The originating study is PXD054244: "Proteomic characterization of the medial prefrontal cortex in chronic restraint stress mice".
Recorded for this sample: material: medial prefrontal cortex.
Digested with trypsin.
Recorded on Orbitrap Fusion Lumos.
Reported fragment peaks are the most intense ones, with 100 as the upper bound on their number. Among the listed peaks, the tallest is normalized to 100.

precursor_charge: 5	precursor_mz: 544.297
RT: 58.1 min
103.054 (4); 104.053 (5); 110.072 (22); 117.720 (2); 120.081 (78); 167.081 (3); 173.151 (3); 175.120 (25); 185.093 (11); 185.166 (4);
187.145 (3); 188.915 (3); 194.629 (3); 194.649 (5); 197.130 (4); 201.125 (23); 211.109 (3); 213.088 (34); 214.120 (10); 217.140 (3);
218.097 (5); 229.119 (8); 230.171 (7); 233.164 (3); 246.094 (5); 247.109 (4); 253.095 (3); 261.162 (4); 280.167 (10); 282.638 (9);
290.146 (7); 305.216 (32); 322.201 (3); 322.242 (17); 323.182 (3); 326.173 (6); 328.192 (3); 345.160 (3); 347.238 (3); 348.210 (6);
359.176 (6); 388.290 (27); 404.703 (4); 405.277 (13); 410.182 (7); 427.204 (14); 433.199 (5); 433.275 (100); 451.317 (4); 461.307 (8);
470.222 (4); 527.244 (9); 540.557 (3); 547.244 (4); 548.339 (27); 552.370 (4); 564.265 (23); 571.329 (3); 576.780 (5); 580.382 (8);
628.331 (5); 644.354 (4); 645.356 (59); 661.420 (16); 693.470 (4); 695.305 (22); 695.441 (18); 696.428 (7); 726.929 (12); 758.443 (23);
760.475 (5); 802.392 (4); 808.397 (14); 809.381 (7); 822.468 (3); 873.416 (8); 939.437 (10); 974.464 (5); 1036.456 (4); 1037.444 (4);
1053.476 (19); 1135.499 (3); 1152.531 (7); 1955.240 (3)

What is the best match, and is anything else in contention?
(+304.21)-QPDLFK(+304.21)DIVNMLMHHDR, high

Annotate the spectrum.
immonium M: 104.053
immonium H: 110.072
immonium F: 120.081
y1: 175.120
internal-PD-28: 185.093
internal-DL-28: 201.125
internal-PD: 213.088
internal-VN: 214.120
internal-NM-28: 218.097
internal-DL: 229.119
internal-LF-28: 233.164
internal-NM: 246.094
internal-HD: 253.095
internal-LF: 261.162
y4^2: 282.638
y2: 290.146
whole tag: 305.216
internal-PDL: 326.173
internal-VNM: 345.160
internal-NML: 359.176
y6^2: 404.703
a1: 405.277
y3-17: 410.182
y3: 427.204
b1: 433.275
y7^2: 470.222
y8^2: 527.244
y4-17: 547.244
internal-K(+304.21)D: 548.339
y4: 564.265
y9^2: 576.780
internal-FK(+304.21): 580.382
b3-17: 628.331
b3: 645.356
internal-K(+304.21)DI: 661.420
internal-LFK(+304.21): 693.470
y5: 695.305
b7^2: 726.929
b4: 758.443
y6: 808.397
y7: 939.437
y8-17: 1036.456
y8: 1053.476
y9: 1152.531

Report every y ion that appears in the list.
y1, y2, y3, y4, y5, y6, y7, y8 and y9.

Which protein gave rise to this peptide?
Glycogen phosphorylase, muscle form (Pygm, Q9WUB3), residues 755 to 771; number of other genes with the same peptide: 1.

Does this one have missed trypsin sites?
The missed-cleavage count is 1, with no cut after K6.